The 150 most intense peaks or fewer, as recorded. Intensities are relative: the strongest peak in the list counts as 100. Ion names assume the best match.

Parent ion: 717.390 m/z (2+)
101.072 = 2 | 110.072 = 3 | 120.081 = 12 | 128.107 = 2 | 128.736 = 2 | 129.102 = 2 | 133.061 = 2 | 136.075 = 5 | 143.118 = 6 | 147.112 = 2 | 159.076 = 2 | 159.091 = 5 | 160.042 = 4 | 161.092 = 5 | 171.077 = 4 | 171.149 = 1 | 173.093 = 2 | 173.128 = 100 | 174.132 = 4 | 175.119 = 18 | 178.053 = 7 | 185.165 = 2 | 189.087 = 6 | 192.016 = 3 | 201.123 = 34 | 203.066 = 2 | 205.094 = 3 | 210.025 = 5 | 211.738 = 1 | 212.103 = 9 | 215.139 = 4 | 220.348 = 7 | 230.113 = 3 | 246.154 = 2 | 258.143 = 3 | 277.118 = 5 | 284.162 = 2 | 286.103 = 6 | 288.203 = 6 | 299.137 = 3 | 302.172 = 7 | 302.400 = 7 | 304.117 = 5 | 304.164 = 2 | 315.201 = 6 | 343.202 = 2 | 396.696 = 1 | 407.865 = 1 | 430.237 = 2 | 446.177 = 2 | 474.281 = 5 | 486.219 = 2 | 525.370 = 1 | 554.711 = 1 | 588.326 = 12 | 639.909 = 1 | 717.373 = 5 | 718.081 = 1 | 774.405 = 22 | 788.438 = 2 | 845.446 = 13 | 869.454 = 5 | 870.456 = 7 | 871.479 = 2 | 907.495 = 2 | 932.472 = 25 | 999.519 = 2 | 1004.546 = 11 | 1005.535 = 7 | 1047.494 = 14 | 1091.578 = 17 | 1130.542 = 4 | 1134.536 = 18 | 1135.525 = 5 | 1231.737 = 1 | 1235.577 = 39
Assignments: 175.119 -> y(1) +R, 288.203 -> y(2) +L, 907.495 -> y(8), 1004.546 -> y(9) +P, 1091.578 -> y(10) +S, 173.093 -> b(2) +AT, 230.113 -> b(3) +G, 343.202 -> b(4) +I, 430.237 -> b(5) +S, 212.103 -> b(3)-H2O, 315.201 -> a(4), 120.081 -> immonium F
Interpretation: ATGISPSSAFNILR
Posterior probability: 0.99
Competing matches: -
Mods: none
Formula: C63H104N18O20
Theoretical neutral mass: 1432.7674 Da
Intensity explained: 16%
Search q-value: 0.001
Neutral mass: 1432.765 Da

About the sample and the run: Proteins were digested with trypsin. Instrument of acquisition: Orbitrap Fusion. Note that fragments of known charge are reported as if singly charged.